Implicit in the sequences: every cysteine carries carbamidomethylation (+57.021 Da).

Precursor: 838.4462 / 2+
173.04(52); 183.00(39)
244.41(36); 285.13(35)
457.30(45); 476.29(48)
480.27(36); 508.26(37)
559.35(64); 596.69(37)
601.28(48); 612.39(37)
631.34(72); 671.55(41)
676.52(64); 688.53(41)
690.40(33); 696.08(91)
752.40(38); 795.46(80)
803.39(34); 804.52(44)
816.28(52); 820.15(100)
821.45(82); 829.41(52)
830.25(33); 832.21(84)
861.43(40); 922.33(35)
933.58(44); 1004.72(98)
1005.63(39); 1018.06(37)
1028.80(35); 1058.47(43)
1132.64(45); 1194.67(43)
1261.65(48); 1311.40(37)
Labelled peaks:
m/z 476.29: y4+
m/z 676.52: y6+
m/z 804.52: y7+
m/z 933.58: y8+
m/z 1004.72: y9+
m/z 1132.64: y10+
m/z 1261.65: y11+
m/z 631.34: y11++
m/z 696.08: y12++
m/z 752.40: y13++
m/z 173.04: b2+
m/z 829.41: precursor-H2O++
m/z 1005.63: y9+ 13C
Proposed peptides:
1. TALEEKAEQLSLTSR: 99%
Monoisotopic mass: 1674.8788 Da
Error: -0.6 ppm
Explained intensity: 37%
Cleavages seen: 9 of 14
Measured neutral mass: 1674.878 Da

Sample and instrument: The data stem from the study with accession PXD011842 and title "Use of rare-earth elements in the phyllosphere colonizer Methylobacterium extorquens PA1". Sample source (organism): Methylorubrum extorquens PA1. The sample: strain: PA1; material: bacterial cells. Proteins were digested with trypsin. Measured on Orbitrap Fusion (HCD). Fragments were measured at unit resolution, so match them within 0.5 m/z.